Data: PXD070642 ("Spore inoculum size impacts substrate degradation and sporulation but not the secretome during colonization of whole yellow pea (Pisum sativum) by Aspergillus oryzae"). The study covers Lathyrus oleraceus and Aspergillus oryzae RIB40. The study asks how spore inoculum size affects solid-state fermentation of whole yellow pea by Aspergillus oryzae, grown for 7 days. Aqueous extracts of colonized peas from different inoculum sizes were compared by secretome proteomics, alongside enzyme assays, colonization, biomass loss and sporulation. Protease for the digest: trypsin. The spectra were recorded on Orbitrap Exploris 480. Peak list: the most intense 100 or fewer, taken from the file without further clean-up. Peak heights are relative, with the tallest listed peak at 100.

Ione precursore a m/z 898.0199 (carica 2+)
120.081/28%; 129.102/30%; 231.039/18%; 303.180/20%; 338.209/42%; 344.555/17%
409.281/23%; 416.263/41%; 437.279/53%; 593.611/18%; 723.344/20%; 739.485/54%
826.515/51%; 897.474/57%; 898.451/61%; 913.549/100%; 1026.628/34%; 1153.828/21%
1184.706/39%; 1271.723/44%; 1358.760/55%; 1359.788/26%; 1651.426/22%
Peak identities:
| m/z | ion |
|---|---|
| 303.180 | y2 +QR |
| 416.263 | y3 +L |
| 739.485 | y6 +PLI |
| 826.515 | y7 +S |
| 913.549 | y8 +S |
| 1026.628 | y9 +L |
| 1184.706 | y11 +GT |
| 1271.723 | y12 +S |
| 1358.760 | y13 +S |
| 338.209 | b3 +(-17.03)-QII |
| 437.279 | b4 +V |
| 409.281 | a4 |
Putative IDs:
- (-17.03)-QIIVSSGTLSSPLILQR (0.99)
Mods: cyclisation to pyroglutamate on the N-terminus; Elemental formula: C80H139N21O25; Mass error: +0.1 ppm; Cleavages seen: 10 of 16; From protein: DNA, SC001 (AO090001000447, Q2UNA0); Residues: 277-293